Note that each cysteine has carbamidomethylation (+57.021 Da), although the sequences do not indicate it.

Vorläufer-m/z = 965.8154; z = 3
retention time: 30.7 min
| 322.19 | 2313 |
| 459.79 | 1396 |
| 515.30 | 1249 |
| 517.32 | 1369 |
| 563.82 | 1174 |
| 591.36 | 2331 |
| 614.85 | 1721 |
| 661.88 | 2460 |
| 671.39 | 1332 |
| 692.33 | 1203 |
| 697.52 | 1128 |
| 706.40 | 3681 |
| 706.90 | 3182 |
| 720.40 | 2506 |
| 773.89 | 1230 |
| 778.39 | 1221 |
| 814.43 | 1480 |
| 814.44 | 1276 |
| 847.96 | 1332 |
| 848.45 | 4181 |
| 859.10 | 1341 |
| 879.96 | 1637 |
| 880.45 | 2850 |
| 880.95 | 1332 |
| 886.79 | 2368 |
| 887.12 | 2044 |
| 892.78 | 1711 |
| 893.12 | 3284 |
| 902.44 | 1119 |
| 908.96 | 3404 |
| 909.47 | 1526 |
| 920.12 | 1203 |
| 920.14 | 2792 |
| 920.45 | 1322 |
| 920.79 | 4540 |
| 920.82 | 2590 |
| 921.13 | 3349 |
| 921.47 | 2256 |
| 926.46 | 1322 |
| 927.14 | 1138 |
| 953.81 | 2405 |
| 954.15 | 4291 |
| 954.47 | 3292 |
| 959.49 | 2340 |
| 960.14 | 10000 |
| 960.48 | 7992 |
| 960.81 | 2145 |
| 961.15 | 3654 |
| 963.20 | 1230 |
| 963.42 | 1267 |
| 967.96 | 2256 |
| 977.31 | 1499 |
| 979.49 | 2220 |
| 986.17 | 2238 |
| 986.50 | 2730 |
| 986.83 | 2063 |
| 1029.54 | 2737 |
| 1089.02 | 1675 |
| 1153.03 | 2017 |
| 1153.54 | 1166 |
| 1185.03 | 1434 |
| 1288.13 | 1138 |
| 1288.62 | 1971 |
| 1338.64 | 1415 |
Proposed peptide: GRIPSAVGYQPTLATDMGTMQERITTT
Match confidence: confident, 99%
Alternatives: none in contention
Modifications: none
Elemental formula: C122H203N35O42S2
Calculated monoisotopic mass: 2894.4266 Da
Intensity explained: 38%
Species: Homo sapiens
Precursor neutral mass: 2894.424 Da
Termini: one end was not made by the enzyme
Peak identities: 322.19 is y3; 515.30 is b10++; 563.82 is b11++; 591.36 is y5; 661.88 is b13-H2O++; 692.33 is y12++; 697.52 is b14-H2O++; 706.40 is b14++; 720.40 is y6; 778.39 is y14++; 814.43 is b16++; 848.45 is y7; 859.10 is b24+++; 879.96 is b17++; 892.78 is b25+++; 908.96 is b18++; 926.46 is b26+++; 960.14 is precursor-H2O+++; 979.49 is y8; 1029.54 is b10; 1089.02 is b21++; 1153.03 is b22++; 1288.13 is b24++; 1338.64 is b25++

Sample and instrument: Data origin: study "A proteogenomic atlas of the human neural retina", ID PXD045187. In terms of species, the sample is from Homo sapiens. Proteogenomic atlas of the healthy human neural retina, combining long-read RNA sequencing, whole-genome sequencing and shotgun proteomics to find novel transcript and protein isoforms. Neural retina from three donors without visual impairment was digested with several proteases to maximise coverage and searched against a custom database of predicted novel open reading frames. Experimental condition: material: neural retina; clinical group: healthy (no visual impairment). The proteins underwent chymotrypsin digestion. Instrument used: timsTOF Pro 2. Fragment masses are of low resolution, good to about 0.5 m/z.